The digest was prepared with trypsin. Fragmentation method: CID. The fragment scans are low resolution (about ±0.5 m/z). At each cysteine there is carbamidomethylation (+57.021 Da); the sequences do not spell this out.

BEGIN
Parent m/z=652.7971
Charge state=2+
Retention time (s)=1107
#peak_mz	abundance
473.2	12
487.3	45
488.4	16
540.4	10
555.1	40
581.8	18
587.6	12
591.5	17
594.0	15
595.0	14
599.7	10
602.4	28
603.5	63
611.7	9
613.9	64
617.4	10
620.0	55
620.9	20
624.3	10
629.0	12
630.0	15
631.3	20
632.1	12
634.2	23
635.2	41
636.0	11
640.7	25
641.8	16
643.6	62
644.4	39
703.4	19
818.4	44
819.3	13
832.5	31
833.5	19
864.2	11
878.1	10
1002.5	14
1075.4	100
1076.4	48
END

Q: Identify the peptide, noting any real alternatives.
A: {"TKY(+79.97)ETDAIQR": "98%"}

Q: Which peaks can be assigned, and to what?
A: 473.2 b3; 487.3 y4; 488.4 y4 isotope; 602.4 y5; 643.6 precursor-H2O++; 703.4 y6; 818.4 b6; 819.3 b6 isotope; 832.5 y7; 833.5 y7 isotope; 1002.5 b8; 1075.4 y8; 1076.4 y8 isotope

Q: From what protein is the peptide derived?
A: Myosin-2 (Myh2, G3UW82), residues 1380 to 1389; the same sequence is also encoded elsewhere (other genes: 7).

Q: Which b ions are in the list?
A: b3, b6 and b8.

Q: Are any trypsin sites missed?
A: 1 left uncut: after K2.